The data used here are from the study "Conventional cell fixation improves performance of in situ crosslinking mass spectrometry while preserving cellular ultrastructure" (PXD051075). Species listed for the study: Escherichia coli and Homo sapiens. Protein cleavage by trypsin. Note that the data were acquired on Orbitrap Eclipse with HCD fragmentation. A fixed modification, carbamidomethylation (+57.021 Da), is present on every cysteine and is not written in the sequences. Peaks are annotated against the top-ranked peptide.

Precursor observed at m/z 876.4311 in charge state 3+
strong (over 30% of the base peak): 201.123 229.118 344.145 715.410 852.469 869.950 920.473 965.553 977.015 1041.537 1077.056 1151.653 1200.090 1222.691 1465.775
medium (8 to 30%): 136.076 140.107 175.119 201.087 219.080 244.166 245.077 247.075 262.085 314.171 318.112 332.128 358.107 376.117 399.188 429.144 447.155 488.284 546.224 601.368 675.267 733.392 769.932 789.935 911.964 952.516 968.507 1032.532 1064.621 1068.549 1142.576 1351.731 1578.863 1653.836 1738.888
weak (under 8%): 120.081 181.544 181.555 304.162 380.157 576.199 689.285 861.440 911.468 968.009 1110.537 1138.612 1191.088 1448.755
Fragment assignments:
| m/z | ion |
|---|---|
| 175.12 | y1 +R |
| 304.16 | y2 +E |
| 488.28 | y3 +K[+56.0262] |
| 601.37 | y4 +L |
| 715.41 | y5 +N |
| 852.47 | y6 +H |
| 965.55 | y7 +L |
| 1064.62 | y8 +V |
| 1151.65 | y9 +S |
| 1222.69 | y10 +A |
| 1351.73 | y11 +E |
| 1465.78 | y12 +N |
| 733.39 | y12^2 |
| 1578.86 | y13 +L |
| 789.94 | y13^2 |
| 1738.89 | y14 +C |
| 869.95 | y14^2 |
| 920.47 | y15^2 +T |
| 977.02 | y16^2 +L |
| 1041.54 | y17^2 +E |
| 1077.06 | y18^2 +A |
| 1142.58 | y19^2 +M |
| 1200.09 | y20^2 +D |
| 229.12 | b2 +VE |
| 344.15 | b3 +D |
| 546.22 | b5 +MA |
| 675.27 | b6 +E |
| 1448.76 | y12-NH3 |
| 861.44 | y14-NH3^2 |
| 911.47 | y15-H2O^2 |
| 911.96 | y15-NH3^2 |
| 968.01 | y16-H2O^2 |
| 968.51 | y16-NH3^2 |
| 1032.53 | y17-H2O^2 |
| 1068.55 | y18-NH3^2 |
| 1191.09 | y20-H2O^2 |
| 201.12 | a2 |
| 201.09 | AE internal |
| 219.08 | DM-CO internal |
| 245.08 | ED internal |
| 247.08 | DM internal |
| 262.09 | TC internal |
| 314.17 | K[+56.0262]E internal |
| 318.11 | DMA internal |
| 332.13 | MAE internal |
| 358.11 | EDM-H2O internal |
| 376.12 | EDM internal |
| 447.16 | EDMA internal |
Candidate: VEDMAELTCLNEASVLHNLK[+56.0262]ER
Estimated probability: 90%
Competing matches: n/a
Molecular formula: C110H183N31O39S2 | Calculated monoisotopic mass: 2626.2731 Da | Error: -0.6 ppm | Explained intensity: 90% | Cleavages seen: 20 of 21 | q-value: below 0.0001 | From protein: Myosin-9 (MYH9, P35579) | Protein positions: 83-104 | Order taken from the database: V1-E2